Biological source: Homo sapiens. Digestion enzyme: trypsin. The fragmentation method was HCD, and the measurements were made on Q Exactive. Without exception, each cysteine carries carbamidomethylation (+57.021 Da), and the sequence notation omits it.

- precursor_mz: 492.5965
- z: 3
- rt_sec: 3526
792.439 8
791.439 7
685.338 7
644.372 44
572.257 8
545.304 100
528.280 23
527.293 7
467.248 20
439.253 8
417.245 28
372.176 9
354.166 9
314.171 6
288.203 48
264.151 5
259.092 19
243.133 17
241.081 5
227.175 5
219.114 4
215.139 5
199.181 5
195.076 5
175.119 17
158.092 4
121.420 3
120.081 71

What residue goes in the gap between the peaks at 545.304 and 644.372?
Delta = 99.068; match: valine (V) (residue mass 99.068).

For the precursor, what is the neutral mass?
The calculation (m/z − 1.00728) × 3 returns 1474.768 Da.

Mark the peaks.
175.12 → y1+
288.20 → y2+
417.25 → y3+
545.30 → y4+
644.37 → y5+
791.44 → y6+
259.09 → b2+
372.18 → b3+
685.34 → b6+
158.09 → y1-NH3+
527.29 → y4-H2O+
528.28 → y4-NH3+
264.15 → y4-H2O++
241.08 → b2-H2O+
354.17 → b3-H2O+
467.25 → b4-H2O+
199.18 → internal II-CO
215.14 → internal EI-CO
219.11 → internal AF
227.18 → internal II
243.13 → internal EI
314.17 → internal IEA
120.08 → immonium F

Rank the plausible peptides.
EEIIEAFVQELR [99%]